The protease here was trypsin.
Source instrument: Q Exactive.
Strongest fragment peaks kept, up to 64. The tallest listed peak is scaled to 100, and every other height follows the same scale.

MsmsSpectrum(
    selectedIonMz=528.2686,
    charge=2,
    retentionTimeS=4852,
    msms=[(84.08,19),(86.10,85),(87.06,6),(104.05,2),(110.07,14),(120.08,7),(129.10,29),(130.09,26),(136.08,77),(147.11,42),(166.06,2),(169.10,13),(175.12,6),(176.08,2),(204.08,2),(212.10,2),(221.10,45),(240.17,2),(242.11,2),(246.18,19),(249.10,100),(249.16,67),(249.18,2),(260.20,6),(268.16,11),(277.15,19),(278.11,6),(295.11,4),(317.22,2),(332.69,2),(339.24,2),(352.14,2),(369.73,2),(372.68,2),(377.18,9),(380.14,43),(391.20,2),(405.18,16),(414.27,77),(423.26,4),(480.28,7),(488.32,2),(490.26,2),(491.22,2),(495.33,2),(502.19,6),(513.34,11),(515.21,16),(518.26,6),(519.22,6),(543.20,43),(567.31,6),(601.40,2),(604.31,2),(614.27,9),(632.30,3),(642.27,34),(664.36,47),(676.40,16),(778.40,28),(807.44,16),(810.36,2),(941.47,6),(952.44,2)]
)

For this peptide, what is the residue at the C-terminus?
Lysine, K.

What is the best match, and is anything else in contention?
1. (pyro)-QHMYVPAVK	99%

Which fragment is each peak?
249.10,b2
414.27,y4
136.08,immonium Y
221.10,a2
380.14,b3
543.20,b4
147.11,y1
642.27,b5
129.10,y1-H2O
130.09,y1-NH3
246.18,y2
84.08,immonium K-NH3
807.44,y7
676.40,y6
515.21,a4
110.07,immonium H
169.10,int. PA
513.34,y5
268.16,int. VPA
614.27,a5
295.11,int. MY
810.36,b7
317.22,y3
352.14,a3
104.05,immonium M
Apparently also in the isolation window: LYNPSGYIK, 2+, precursor 527.78. Ions: y2 260.20, b2 277.15, b3 391.20, y3 423.26, y4 480.28, y5 567.31, b6 632.30, y6 664.36, y7 778.40, y8 941.47